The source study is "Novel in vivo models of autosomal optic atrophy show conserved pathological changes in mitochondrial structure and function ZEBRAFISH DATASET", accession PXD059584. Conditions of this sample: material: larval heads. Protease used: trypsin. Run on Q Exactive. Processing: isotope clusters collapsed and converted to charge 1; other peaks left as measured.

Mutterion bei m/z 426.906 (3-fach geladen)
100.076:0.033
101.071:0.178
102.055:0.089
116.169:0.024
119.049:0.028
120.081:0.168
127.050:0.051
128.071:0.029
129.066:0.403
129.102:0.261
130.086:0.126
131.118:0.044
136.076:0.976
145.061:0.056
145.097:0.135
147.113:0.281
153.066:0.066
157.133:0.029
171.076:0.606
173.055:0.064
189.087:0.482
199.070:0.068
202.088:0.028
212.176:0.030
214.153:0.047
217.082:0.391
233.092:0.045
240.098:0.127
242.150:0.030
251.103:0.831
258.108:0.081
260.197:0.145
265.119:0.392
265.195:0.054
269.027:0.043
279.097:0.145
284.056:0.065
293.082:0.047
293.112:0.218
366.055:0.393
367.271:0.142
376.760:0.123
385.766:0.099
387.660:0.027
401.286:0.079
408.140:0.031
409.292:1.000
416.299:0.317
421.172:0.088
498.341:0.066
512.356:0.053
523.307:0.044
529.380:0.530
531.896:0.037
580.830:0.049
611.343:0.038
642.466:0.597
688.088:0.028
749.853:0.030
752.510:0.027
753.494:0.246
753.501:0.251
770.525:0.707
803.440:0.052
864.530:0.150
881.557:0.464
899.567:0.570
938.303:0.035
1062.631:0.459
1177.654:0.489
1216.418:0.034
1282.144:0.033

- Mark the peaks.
  y1	147.113
y2	260.197
y3	416.299
y4	529.380
y4^2	265.195
y5	642.466
y6	770.525
y6^2	385.766
y7	899.567
y8	1062.631
y9	1177.654
b2	217.082
y1-H2O	129.102
y1-NH3	130.086
y4-NH3	512.356
y6-NH3	753.501
y7-H2O	881.557
y8-NH3^2	523.307
b2-H2O	199.070
a2	189.087
internal QL-CO	214.153
internal EQ-H2O	240.098
internal QL	242.150
internal DY-CO	251.103
internal EQ	258.108
internal YE-CO	265.119
internal DY	279.097
internal YE	293.112
internal DYE	408.140
internal YEQ	421.172
immonium Q	101.071
immonium E	102.055
immonium Y	136.076

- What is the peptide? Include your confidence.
  TDYEQLLRIK 0.99

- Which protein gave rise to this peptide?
  Keratin, type 1, gene c5 isoform X1 (krt1-c5, A0A8M3B016), residues 354 to 363 (other genes whose proteins hold it: 1).

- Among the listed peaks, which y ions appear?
  y1, y2, y3, y4, y5, y6, y7, y8 and y9.

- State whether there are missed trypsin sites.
  Number missed: 1, directly after R8.

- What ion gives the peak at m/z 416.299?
  The peak at m/z 416.299 is assigned to y3, which represents the last 3 residues (RIK), charge 1+.